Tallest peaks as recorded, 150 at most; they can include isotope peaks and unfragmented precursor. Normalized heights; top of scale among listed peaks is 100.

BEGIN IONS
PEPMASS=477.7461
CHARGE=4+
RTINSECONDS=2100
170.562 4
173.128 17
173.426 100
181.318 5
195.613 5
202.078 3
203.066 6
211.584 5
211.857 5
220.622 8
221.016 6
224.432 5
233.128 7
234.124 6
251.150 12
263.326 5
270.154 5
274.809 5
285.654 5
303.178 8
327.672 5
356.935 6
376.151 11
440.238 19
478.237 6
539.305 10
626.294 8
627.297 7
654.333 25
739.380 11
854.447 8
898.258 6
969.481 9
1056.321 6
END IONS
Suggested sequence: LHPYDLTVDSLDVHAGR [confident, 99%]
Modifications: none | Calculated mass: 1906.9537 Da | Bond coverage: 9 of 16 | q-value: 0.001 | Measured neutral mass: 1906.955 Da
Identified fragments: [(303.178, "y3"), (440.238, "y4"), (220.622, "y4²⁺"), (539.305, "y5"), (270.154, "y5²⁺"), (654.333, "y6"), (327.672, "y6²⁺"), (854.447, "y8"), (969.481, "y9"), (251.150, "b2"), (626.294, "b5"), (739.380, "b6"), (376.151, "internal PYD")]

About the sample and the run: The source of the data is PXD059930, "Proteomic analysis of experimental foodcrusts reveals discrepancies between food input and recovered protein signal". Peptides were produced with trypsin as the protease. Fragmentation was carried out by HCD, with Orbitrap Fusion as the instrument.